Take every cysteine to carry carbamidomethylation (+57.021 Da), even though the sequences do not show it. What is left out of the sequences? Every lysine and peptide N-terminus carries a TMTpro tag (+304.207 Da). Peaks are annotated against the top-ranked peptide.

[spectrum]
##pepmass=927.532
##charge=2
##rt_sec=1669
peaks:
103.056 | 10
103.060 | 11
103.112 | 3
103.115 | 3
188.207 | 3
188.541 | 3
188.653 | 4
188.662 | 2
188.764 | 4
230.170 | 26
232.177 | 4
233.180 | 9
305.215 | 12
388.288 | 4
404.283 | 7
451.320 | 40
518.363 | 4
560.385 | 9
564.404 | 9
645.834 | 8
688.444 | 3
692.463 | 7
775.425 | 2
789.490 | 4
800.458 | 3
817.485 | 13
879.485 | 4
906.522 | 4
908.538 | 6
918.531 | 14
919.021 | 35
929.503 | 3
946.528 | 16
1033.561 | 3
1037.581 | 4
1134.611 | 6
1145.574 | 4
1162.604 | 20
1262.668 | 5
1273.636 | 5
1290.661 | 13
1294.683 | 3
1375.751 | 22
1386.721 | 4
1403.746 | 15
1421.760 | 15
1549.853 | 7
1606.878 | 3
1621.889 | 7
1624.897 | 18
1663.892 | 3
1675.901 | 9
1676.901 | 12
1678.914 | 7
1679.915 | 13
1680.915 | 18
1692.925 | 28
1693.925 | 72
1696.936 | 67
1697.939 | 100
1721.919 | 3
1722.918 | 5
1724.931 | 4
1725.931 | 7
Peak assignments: y1+ 451.320; y2+ 564.404; y3+ 692.463; y5+ 908.538; y6+ 1037.581; y8+ 1294.683; b1+ 404.283; b2+ 560.385; b3+ 688.444; b4+ 817.485; b5+ 946.528; b6+ 1033.561; b7+ 1162.604; b8+ 1290.661; b8++ 645.834; b9+ 1403.746; b4-NH3+ 800.458; b5-NH3+ 929.503; b7-NH3+ 1145.574; b8-NH3+ 1273.636; b9-NH3+ 1386.721; a4+ 789.490; a7+ 1134.611; a8+ 1262.668; a9+ 1375.751; prec-H2O++ 918.531; prec-NH3++ 919.021; intact tag 305.215
Best hit: VRQEESEQIK
Posterior probability: 0.99
Calculated monoisotopic mass: 1853.0504 Da | Bonds covered: 9 of 9 | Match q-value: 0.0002 | Protein: Keratin, type II cytoskeletal 7 (KRT7, P08729) | Position in protein: 87-96 | Organism: Homo sapiens | Order not shown by the fragments: none

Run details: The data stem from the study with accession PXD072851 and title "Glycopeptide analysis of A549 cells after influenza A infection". The proteins were cleaved with trypsin. The technique used to fragment the peptides was HCD.